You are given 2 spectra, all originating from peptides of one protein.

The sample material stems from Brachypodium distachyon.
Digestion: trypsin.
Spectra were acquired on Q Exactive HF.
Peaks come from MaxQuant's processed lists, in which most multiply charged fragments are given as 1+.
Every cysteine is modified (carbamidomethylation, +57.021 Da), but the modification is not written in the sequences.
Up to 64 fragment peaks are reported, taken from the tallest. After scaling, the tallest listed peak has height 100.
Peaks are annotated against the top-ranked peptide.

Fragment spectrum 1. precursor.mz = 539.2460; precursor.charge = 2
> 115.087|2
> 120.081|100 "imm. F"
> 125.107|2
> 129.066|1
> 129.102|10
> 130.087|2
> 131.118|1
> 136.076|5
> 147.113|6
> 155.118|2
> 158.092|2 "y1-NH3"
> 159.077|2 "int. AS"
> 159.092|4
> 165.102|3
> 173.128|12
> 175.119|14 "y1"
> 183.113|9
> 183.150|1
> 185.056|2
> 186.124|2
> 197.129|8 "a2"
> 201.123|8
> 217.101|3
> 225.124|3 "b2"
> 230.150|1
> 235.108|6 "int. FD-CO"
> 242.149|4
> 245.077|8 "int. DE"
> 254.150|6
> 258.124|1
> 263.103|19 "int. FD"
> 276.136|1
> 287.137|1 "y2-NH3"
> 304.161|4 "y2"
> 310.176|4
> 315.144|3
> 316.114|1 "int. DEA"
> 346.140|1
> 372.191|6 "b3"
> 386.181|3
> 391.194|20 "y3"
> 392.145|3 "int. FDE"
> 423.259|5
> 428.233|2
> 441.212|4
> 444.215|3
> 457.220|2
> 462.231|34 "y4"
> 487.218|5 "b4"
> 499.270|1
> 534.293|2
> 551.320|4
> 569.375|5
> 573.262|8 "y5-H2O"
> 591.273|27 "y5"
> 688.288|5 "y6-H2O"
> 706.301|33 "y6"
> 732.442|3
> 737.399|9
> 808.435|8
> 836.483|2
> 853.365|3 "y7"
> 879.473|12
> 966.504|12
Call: [Gln->pyro-Glu]-QLFDEASER
Confidence: secure, 99%

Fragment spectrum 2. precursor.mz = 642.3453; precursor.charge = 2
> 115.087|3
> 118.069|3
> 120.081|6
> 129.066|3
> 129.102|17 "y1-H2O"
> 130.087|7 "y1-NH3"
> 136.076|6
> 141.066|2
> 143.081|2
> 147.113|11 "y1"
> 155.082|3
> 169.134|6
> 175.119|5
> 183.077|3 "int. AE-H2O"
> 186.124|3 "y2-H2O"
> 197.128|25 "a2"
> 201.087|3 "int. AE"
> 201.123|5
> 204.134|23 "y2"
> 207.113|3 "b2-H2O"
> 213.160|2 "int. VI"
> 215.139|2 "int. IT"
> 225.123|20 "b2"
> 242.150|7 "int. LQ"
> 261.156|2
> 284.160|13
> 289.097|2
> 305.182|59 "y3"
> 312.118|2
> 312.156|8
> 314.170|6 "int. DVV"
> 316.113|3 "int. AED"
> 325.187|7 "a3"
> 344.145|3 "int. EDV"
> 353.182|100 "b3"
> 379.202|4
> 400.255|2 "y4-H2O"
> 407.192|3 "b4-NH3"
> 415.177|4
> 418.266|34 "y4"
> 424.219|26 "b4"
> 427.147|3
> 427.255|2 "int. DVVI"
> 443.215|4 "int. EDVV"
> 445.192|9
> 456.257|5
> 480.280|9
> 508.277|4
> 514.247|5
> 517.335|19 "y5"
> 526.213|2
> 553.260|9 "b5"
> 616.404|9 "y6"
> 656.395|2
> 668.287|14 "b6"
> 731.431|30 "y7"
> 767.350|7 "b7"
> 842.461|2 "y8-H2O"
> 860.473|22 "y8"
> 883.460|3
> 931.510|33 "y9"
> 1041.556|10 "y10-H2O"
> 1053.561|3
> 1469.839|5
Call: [Gln->pyro-Glu]-QLQAEDVVITGK
Confidence: secure, 99%

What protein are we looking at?
Small ribosomal subunit protein bS1c (LOC100823611, I1H638).

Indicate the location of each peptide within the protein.
QLFDEASER (51-59), QLQAEDVVITGK (172-183).

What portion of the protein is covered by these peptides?
Coverage: 21 of 401 residues, 5%.